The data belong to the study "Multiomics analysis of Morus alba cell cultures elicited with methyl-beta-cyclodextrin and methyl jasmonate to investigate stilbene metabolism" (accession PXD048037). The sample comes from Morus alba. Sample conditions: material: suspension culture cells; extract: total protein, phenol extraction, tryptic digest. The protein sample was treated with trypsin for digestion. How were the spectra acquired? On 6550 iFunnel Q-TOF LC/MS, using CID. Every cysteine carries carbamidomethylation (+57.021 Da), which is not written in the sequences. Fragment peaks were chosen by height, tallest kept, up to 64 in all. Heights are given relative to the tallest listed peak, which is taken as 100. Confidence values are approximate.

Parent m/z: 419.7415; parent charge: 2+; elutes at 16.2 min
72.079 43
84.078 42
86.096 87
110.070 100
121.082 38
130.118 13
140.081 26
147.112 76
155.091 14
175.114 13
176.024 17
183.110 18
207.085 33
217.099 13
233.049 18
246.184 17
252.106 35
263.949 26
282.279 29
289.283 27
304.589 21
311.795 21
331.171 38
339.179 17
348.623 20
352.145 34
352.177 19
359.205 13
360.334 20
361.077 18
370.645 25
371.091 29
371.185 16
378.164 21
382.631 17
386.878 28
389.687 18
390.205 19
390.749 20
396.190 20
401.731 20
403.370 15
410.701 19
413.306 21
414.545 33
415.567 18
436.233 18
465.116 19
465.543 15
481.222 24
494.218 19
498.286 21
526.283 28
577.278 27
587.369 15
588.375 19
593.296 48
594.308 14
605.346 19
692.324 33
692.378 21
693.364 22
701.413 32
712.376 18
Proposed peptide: HNVELVK
ID confidence: leaning, 80%
Lower-ranked matches: nothing close
Fragment matches: imm(V) = 72.079, imm(L/I) = 86.096, imm(H) = 110.070, y1 = 147.112, y2 = 246.184, b2 = 252.106, y5 = 587.369, b5 = 593.296, b6 = 692.378, y6 = 701.413